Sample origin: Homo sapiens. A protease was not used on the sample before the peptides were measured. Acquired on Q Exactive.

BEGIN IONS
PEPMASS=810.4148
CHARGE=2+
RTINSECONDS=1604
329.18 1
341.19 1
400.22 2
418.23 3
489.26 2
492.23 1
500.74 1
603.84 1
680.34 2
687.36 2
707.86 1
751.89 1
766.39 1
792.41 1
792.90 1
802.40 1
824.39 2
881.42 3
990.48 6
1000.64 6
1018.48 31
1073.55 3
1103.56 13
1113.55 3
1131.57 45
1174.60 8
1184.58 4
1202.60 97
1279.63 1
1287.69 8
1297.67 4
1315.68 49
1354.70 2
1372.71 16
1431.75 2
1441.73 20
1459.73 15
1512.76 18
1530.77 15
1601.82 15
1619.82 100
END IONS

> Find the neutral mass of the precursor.
First m/z − 1.00728, then × 2: 1618.815 Da.

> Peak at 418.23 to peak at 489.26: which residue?
The step is 71.03; alanine (A) has residue mass 71.04 and matches it.

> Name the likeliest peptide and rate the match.
SPRGPGQGSGHLAIGSAA
Estimated probability: 0.99

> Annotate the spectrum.
internal AIGS (329.18), b3 (341.19), y5-H2O (400.22), y5 (418.23), y6 (489.26), b11-H2O++ (500.74), b7 (680.34), b9 (824.39), b10 (881.42), a11 (990.48), b11 (1018.48), a12 (1103.56), b12-H2O (1113.55), b12 (1131.57), a13 (1174.60), b13-H2O (1184.58), b13 (1202.60), y15 (1279.63), a14 (1287.69), b14-H2O (1297.67), b14 (1315.68), b15-H2O (1354.70), b15 (1372.71), a16 (1431.75), b16-H2O (1441.73), b16 (1459.73), b17-H2O (1512.76), b17 (1530.77), precursor (1619.82)